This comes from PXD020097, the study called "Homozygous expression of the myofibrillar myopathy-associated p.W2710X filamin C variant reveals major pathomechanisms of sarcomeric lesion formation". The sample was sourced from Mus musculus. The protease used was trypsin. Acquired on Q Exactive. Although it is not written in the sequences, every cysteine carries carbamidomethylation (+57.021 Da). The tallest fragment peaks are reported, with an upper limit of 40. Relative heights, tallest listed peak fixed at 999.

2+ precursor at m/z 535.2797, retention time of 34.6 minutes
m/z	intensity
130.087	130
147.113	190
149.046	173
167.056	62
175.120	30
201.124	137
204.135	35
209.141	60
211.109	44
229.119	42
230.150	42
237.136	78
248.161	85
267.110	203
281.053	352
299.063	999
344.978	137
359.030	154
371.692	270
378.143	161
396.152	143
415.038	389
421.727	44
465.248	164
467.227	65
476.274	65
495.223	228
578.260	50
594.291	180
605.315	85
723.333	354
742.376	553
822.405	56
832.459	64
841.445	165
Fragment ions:
* 130.087 = y1-NH3
* 147.113 = y1
* 201.124 = a2
* 209.141 = internal-VH-CO
* 211.109 = b2-H2O
* 229.119 = b2
* 230.150 = y2-H2O
* 237.136 = internal-VH
* 248.161 = y2
* 267.110 = internal-HE
* 371.692 = y6++
* 378.143 = internal-HEE-H2O
* 396.152 = internal-HEE
* 465.248 = b4
* 476.274 = y4
* 495.223 = internal-VHEE
* 594.291 = b5
* 605.315 = y5
* 723.333 = b6
* 742.376 = y6
* 822.405 = b7
* 841.445 = y7
Suggested sequence: (fo)-SIVHEEVTK
Match probability: 0.85
Other contenders: none of these 0.15
Molecular formula: C46H76N12O17
Theoretical neutral mass: 1068.5451 Da
Precursor mass error: -0.3 ppm
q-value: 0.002
Precursor neutral mass: 1068.545 Da
Residues the ladder does not order: S1-I2